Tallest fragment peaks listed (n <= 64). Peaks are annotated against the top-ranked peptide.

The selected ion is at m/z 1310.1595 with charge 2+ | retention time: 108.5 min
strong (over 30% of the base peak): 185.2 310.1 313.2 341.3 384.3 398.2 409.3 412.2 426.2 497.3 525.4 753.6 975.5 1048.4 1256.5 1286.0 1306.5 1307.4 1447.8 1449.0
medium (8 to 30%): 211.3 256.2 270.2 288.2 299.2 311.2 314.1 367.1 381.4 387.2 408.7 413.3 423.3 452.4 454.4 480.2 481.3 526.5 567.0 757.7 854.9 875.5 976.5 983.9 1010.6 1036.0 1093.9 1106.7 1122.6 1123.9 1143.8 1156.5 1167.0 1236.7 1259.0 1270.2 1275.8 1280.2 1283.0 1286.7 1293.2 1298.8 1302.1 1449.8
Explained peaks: {"288.2": "y2", "975.5": "y9", "1122.6": "y10", "1447.8": "y13", "854.9": "y15(2+)", "1048.4": "y19(2+)", "185.2": "b2", "256.2": "b3", "426.2": "b5", "525.4": "b6", "270.2": "y2-18", "341.3": "y3-18 or a4", "976.5": "y9 13C", "1449.0": "y13 13C"}
Rank 1: LAALGVPAFAC[Carbamidomethyl]TPDLFPDMMAAAIR
Probability: 0.90
Close rivals: none
Mods: carbamidomethylation on C11; Chemical formula: C118H187N29O32S3; Theoretical neutral mass: 2618.3059 Da; Intensity explained: 29%; Bond coverage: 9 of 24; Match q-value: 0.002; Measured neutral mass: 2618.304 Da; Order not fixed by the main ion series: L1-A2, L4-G5, P7-A10, C11-T12, P13-L15, P17-A23, I24-R25

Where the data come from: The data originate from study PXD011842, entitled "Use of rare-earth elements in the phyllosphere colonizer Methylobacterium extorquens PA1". The analysed material came from Methylorubrum extorquens PA1. Recorded for this sample: strain: PA1; material: bacterial cells. The proteins had been digested by trypsin. Instrument: Orbitrap Fusion, HCD. Fragment masses are of low resolution, good to about 0.5 m/z.